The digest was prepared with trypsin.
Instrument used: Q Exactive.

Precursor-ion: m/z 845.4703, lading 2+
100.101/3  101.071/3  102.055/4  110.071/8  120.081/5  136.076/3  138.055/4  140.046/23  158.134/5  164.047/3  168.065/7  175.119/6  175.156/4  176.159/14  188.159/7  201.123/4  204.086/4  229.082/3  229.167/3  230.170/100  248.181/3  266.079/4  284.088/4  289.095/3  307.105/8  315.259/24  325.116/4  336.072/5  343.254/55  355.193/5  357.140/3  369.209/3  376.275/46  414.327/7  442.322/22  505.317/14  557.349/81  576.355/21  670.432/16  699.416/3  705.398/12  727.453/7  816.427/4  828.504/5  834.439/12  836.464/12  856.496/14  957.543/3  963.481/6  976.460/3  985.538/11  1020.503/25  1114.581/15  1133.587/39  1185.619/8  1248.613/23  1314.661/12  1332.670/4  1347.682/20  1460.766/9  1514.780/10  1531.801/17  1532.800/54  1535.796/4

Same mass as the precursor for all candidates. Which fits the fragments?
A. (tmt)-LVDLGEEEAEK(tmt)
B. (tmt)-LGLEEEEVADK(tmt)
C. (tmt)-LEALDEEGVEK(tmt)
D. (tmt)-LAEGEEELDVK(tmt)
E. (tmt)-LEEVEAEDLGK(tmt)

It's A: (tmt)-LVDLGEEEAEK(tmt). b and y ions matched to peaks: 20 for A, 4 for B, 6 for C, 4 for D and 4 for E.

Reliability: confident, 99%
Matched peaks:
E immonium: 102.055
whole tag: 230.170
a1: 315.259
b1: 343.254
y1: 376.275
a2: 414.327
b2: 442.322
y2: 505.317
b3: 557.349
y3: 576.355
b4: 670.432
y4: 705.398
b5: 727.453
y5-H2O: 816.427
a6: 828.504
y5: 834.439
precursor-H2O++: 836.464
b6: 856.496
a7: 957.543
y6: 963.481
b7: 985.538
y7: 1020.503
b8: 1114.581
y8: 1133.587
b9: 1185.619
y9: 1248.613
b10: 1314.661
y10: 1347.682